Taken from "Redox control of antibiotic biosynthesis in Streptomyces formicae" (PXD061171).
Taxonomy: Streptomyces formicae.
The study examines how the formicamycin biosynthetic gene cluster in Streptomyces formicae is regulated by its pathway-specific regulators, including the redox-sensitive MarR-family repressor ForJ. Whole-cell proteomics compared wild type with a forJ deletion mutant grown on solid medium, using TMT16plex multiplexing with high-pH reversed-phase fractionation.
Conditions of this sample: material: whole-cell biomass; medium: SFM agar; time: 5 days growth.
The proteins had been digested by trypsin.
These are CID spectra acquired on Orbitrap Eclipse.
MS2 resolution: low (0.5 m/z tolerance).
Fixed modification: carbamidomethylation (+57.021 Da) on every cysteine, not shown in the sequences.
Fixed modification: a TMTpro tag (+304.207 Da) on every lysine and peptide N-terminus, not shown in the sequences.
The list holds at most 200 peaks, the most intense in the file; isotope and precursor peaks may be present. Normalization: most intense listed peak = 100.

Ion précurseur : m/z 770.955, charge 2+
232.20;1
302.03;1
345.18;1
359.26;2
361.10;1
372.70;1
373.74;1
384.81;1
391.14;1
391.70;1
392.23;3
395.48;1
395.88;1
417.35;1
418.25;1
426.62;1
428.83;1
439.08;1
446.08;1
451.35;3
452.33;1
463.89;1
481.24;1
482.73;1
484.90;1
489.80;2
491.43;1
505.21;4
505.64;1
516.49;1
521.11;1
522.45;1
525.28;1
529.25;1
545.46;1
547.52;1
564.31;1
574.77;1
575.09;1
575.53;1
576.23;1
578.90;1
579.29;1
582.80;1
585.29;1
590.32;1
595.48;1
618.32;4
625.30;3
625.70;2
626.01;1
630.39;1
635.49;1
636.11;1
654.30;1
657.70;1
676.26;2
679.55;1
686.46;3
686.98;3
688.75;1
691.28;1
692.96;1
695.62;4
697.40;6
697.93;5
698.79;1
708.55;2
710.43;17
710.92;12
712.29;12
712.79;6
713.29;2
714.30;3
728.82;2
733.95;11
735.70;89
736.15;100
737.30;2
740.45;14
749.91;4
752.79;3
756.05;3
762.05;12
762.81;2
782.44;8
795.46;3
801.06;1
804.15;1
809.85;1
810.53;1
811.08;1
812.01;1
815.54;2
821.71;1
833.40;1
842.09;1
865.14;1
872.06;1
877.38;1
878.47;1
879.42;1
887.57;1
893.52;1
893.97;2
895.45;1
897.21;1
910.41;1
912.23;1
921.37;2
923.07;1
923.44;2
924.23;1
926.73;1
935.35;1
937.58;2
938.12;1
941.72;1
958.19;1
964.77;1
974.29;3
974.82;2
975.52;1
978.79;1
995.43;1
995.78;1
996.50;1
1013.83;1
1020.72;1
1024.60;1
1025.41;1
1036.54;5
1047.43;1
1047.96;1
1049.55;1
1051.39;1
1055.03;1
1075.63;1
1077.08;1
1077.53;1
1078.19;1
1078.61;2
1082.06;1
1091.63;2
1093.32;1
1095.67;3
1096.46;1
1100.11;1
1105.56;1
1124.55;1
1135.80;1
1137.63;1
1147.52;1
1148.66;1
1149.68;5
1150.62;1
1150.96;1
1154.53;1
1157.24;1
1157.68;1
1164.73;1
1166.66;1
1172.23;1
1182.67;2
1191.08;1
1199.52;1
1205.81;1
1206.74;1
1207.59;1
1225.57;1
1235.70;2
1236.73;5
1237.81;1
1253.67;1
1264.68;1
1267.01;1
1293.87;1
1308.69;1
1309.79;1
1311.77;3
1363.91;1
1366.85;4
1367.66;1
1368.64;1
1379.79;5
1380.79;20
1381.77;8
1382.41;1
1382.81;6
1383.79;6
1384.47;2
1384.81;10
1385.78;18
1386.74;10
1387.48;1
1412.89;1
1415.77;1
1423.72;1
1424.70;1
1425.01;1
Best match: SLIQSYVSALR
How sure: 90%
Calculated mass: 1539.8945 Da | Intensity explained: 10% | Backbone bonds with an ion: 8 of 10 | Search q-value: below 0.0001 | From protein: Regulatory protein (KY5_0473c, A0A291Q180) | Residues: 87-97 | Species: Streptomyces formicae
Fragment annotation:
392.23 b1
505.21 b2
618.32 b3
708.55 y6
762.05 precursor-H2O++
795.46 y7
923.44 y8
1036.54 y9
1095.67 b7
1149.68 y10
1150.62 y10 M+1
1182.67 b8
1235.70 b9-H2O
1236.73 b9-NH3
1237.81 b9-NH3 M+1
1366.85 b10
1367.66 b10 M+1